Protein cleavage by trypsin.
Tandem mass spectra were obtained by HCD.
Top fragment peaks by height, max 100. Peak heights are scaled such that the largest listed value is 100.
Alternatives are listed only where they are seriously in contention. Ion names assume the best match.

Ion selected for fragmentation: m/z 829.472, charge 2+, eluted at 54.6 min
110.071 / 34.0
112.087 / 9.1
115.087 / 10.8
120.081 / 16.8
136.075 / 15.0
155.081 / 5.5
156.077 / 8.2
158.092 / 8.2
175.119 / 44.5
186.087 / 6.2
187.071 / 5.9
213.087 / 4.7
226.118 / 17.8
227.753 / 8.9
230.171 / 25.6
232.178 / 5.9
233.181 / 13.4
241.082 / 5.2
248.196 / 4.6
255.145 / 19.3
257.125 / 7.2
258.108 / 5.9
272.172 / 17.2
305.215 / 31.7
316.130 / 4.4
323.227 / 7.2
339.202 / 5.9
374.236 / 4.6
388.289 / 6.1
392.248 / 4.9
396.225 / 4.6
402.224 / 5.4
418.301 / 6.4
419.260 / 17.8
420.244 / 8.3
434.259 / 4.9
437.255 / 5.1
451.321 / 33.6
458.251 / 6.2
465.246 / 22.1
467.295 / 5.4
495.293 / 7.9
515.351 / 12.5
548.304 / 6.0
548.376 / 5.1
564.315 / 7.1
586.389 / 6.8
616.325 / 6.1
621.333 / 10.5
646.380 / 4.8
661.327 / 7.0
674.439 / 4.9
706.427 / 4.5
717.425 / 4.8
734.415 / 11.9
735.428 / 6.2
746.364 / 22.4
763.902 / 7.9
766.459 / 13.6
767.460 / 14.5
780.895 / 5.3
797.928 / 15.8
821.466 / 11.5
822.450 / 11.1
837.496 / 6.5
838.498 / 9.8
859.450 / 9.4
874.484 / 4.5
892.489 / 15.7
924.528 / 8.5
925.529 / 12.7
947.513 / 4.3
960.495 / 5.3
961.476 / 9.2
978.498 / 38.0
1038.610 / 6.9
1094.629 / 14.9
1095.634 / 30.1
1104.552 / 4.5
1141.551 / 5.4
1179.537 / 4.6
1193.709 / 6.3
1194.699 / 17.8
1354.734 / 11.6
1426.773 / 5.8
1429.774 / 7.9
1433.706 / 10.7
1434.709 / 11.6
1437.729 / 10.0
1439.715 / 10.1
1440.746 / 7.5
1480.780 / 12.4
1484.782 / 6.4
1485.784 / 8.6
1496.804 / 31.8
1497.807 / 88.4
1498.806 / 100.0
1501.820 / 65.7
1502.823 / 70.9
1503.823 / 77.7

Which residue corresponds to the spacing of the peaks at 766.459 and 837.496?
A gap of 71.037 fits alanine (A), residue mass 71.037.

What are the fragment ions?
175.119 is y1 +R, 272.172 is y2 +P, 766.459 is y7, 837.496 is y8 +A, 924.528 is y9 +S, 1094.629 is y11 +GL, 1193.709 is y12 +V, 465.246 is b1 +[TMTpro]-C[Carbamidomethyl], 564.315 is b2 +V, 621.333 is b3 +G, 734.415 is b4 +L, 892.489 is b6 +SA, 158.092 is y1-17, 255.145 is y2-17, 874.484 is b6-18, 437.255 is a1, 706.427 is a4, 112.087 is imm(R-17), 305.215 is whole tag

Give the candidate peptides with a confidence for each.
[TMTpro]-C[Carbamidomethyl]VGLSAPQLGVPR [99%]

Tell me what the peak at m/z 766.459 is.
Assignment for m/z 766.459: y7, i.e. the last 7 residues (PQLGVPR), charge 1+.